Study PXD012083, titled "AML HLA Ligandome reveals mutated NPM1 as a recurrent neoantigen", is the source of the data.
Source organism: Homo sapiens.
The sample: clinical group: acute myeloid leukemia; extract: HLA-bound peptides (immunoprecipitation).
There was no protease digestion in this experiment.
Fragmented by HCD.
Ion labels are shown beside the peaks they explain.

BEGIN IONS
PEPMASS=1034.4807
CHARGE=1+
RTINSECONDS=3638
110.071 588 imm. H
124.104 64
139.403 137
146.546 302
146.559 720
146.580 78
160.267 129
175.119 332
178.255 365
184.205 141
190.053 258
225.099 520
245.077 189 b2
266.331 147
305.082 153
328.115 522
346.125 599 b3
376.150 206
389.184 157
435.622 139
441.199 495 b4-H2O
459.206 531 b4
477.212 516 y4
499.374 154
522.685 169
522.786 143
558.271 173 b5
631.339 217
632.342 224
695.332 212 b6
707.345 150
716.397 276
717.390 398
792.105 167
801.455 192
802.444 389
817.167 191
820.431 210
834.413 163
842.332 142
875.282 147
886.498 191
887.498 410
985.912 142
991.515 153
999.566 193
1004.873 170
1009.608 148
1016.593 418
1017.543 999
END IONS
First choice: DETLVHSSF, probability 99%
Mods: none; Molecular formula: C45H67N11O17; Monoisotopic mass: 1033.4716 Da; Precursor mass error: +1.7 ppm; Share of listed intensity explained: 24%; Bond coverage: 5 of 8; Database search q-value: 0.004; Precursor neutral mass: 1033.473 Da; Residues whose order the peaks leave open: D1-E2, S7-F9